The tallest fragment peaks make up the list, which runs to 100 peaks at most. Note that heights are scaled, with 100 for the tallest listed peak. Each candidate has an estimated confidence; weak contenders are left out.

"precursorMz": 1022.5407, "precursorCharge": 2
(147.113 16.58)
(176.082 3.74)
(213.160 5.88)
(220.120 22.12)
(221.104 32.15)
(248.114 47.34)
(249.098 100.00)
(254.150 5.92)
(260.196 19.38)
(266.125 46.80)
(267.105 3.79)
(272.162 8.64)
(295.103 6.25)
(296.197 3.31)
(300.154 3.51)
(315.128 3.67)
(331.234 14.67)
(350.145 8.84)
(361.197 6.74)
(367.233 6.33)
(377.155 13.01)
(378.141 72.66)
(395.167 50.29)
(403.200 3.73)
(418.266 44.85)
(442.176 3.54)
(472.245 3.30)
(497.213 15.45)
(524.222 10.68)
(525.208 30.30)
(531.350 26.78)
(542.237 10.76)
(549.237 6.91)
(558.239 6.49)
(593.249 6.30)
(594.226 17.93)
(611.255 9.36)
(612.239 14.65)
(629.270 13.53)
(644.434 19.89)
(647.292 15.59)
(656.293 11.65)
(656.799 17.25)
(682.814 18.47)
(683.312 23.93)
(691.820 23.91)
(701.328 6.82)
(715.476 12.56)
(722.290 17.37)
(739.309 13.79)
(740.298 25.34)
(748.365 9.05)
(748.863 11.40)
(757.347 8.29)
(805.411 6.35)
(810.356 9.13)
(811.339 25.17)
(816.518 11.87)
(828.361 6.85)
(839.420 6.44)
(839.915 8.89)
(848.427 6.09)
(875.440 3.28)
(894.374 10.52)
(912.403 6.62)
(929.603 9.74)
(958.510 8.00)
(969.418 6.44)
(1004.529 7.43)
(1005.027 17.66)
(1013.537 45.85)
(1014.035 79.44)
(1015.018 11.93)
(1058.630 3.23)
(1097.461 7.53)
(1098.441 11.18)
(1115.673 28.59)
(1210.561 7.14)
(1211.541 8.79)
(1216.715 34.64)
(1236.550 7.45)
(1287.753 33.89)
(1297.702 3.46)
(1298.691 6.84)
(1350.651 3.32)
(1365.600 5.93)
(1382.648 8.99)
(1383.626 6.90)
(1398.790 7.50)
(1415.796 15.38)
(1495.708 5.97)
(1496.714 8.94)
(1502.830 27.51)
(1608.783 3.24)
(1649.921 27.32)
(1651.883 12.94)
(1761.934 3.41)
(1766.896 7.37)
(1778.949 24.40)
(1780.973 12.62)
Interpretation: QHEFSQATGELTALLSAIK
ID confidence: 99%
Modifications: none
Chemical formula: C90H146N24O30
Calculated mass: 2043.0637 Da
Error: +1.6 ppm
Neutral mass: 2043.067 Da
Stretches of unproven order: G9-E10
Peak assignments: 147.113 = y1 | 260.196 = y2 | 331.234 = y3 | 418.266 = y4 | 531.350 = y5 | 644.434 = y6 | 715.476 = y7 | 816.518 = y8 | 929.603 = y9 | 1115.673 = y11 | 1216.715 = y12 | 1287.753 = y13 | 1415.796 = y14 | 1502.830 = y15 | 1649.921 = y16 | 1778.949 = y17 | 958.510 = y18++ | 266.125 = b2 | 395.167 = b3 | 542.237 = b4 | 629.270 = b5 | 828.361 = b7 | 558.239 = b10++ | 1398.790 = y14-NH3 | 1761.934 = y17-NH3 | 248.114 = b2-H2O | 249.098 = b2-NH3 | 377.155 = b3-H2O | 378.141 = b3-NH3 | 524.222 = b4-H2O | 525.208 = b4-NH3 | 611.255 = b5-H2O | 612.239 = b5-NH3 | 739.309 = b6-H2O | 740.298 = b6-NH3 | 810.356 = b7-H2O | 811.339 = b7-NH3 | 1097.461 = b10-H2O | 1098.441 = b10-NH3 | 549.237 = b10-H2O++ | 1210.561 = b11-H2O | 1211.541 = b11-NH3 | 656.799 = b12-NH3++ | 1382.648 = b13-H2O | 1383.626 = b13-NH3 | 691.820 = b13-H2O++ | 1495.708 = b14-H2O | 1496.714 = b14-NH3 | 748.365 = b14-H2O++ | 748.863 = b14-NH3++ | 848.427 = b16-H2O++ | 1013.537 = prec-H2O++ | 1014.035 = prec-NH3++ | 254.150 = internal-LSA-H2O | 272.162 = internal-LSA | 300.154 = internal-GEL

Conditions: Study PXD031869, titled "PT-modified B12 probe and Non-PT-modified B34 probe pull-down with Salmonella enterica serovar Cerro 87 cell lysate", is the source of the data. This sample is of Salmonella enterica subsp. enterica serovar Cerro origin. Conditions of this sample: strain: Cerro 87; material: cell lysate pull-down; medium: LB; treatment: PT-modified DNA probe B12 pull-down. The sample was digested using trypsin. Spectrometer: Q Exactive.